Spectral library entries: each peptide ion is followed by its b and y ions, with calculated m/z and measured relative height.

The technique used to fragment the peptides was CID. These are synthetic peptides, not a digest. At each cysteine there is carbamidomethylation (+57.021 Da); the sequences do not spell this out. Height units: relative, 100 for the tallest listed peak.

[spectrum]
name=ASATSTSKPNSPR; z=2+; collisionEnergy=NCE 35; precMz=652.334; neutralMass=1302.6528
#1 272.172  5 <y2>
#2 331.161  2 <b4>
#3 359.204  5 <y3>
#4 443.741  5 <y8^2>
#5 487.257  2 <y9^2>
#6 565.278  16 <b12^2>
#7 570.299  100 <y5>
#8 606.273  6 <b7>
#9 616.815  34 <y12^2>
#10 698.394  18 <y6>
#11 734.368  5 <b8>
#12 785.426  20 <y7>
#13 831.421  3 <b9>
#14 886.474  11 <y8>
#15 973.506  7 <y9>
#16 1032.496  8 <b11>
#17 1129.548  2 <b12>
#18 1232.623  2 <y12>

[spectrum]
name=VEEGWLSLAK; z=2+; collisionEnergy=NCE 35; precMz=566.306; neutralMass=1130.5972
#1 218.150  3 <y2>
#2 229.118  29 <b2>
#3 331.234  4 <y3>
#4 358.161  9 <b3>
#5 359.218  3 <y6^2>
#6 415.182  4 <b4>
#7 418.266  21 <y4>
#8 452.250  4 <y8^2>
#9 516.772  5 <y9^2>
#10 531.350  19 <y5>
#11 601.262  8 <b5>
#12 714.346  13 <b6>
#13 717.429  10 <y6>
#14 774.451  31 <y7>
#15 801.378  2 <b7>
#16 903.493  100 <y8>
#17 914.462  3 <b8>
#18 985.499  6 <b9>
#19 1032.536  7 <y9>

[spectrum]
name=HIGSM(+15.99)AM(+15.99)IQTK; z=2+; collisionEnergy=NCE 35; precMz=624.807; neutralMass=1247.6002
#1 248.160  6 <y2>
#2 251.150  38 <b2>
#3 271.623  1 <b5^2>
#4 307.142  1 <b6^2>
#5 308.172  1 <b3>
#6 354.191  1 <y6^2>
#7 376.219  3 <y3>
#8 380.659  2 <b7^2>
#9 395.204  1 <b4>
#10 427.709  1 <y7^2>
#11 437.202  1 <b8^2>
#12 471.225  2 <y8^2>
#13 489.303  3 <y4>
#14 499.736  1 <y9^2>
#15 501.231  2 <b9^2>
#16 542.239  3 <b5>
#17 551.755  5 <b10^2>
#18 556.278  25 <y10^2>
#19 613.276  2 <b6>
#20 636.339  2 <y5>
#21 707.376  4 <y6>
#22 760.312  6 <b7>
#23 854.411  3 <y7>
#24 873.396  7 <b8>
#25 941.443  5 <y8>
#26 998.465  100 <y9>
#27 1001.454  10 <b9>
#28 1102.502  6 <b10>
#29 1111.549  9 <y10>

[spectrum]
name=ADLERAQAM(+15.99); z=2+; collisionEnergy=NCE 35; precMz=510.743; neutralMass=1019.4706
#1 166.053  25 <y1>
#2 187.071  3 <b2>
#3 237.090  58 <y2>
#4 300.155  6 <b3>
#5 361.169  1 <y6^2>
#6 365.149  8 <y3>
#7 392.701  1 <b7^2>
#8 417.711  52 <y7^2>
#9 428.220  6 <b8^2>
#10 429.198  9 <b4>
#11 436.186  10 <y4>
#12 475.224  4 <y8^2>
#13 585.299  16 <b5>
#14 592.287  22 <y5>
#15 656.336  23 <b6>
#16 721.330  22 <y6>
#17 784.395  100 <b7>
#18 834.414  9 <y7>
#19 855.432  59 <b8>
#20 949.441  1 <y8>

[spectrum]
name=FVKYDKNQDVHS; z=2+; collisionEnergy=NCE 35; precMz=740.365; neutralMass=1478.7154
#1 243.109  13 <y2>
#2 247.144  3 <b2>
#3 342.177  23 <y3>
#4 375.239  4 <b3>
#5 391.216  1 <b6^2>
#6 414.204  1 <y7^2>
#7 457.204  5 <y4>
#8 471.717  1 <y8^2>
#9 512.267  1 <b8^2>
#10 538.302  20 <b4>
#11 553.249  2 <y9^2>
#12 569.780  2 <b9^2>
#13 585.263  6 <y5>
#14 617.297  65 <y10^2>
#15 619.314  2 <b10^2>
#16 653.329  27 <b5>
#17 666.831  7 <y11^2>
#18 687.844  100 <b11^2>
#19 699.306  15 <y6>
#20 781.424  10 <b6>
#21 827.401  28 <y7>
#22 895.467  3 <b7>
#23 942.428  30 <y8>
#24 1023.526  7 <b8>
#25 1105.491  50 <y9>
#26 1138.553  68 <b9>
#27 1233.586  10 <y10>
#28 1237.621  48 <b10>

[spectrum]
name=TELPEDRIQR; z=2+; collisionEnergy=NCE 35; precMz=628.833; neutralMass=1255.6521
#1 175.119  1 <y1>
#2 231.098  7 <b2>
#3 303.178  1 <y2>
#4 344.182  9 <b3>
#5 344.198  9 <y5^2>
#6 416.262  6 <y3>
#7 421.206  1 <b7^2>
#8 441.234  1 <b4>
#9 457.246  13 <y7^2>
#10 513.788  100 <y8^2>
#11 541.777  1 <b9^2>
#12 570.277  1 <b5>
#13 572.363  20 <y4>
#14 578.309  2 <y9^2>
#15 685.304  5 <b6>
#16 687.390  3 <y5>
#17 816.432  1 <y6>
#18 841.405  1 <b7>
#19 913.485  2 <y7>
#20 954.489  1 <b8>
#21 1026.569  1 <y8>
#22 1082.548  8 <b9>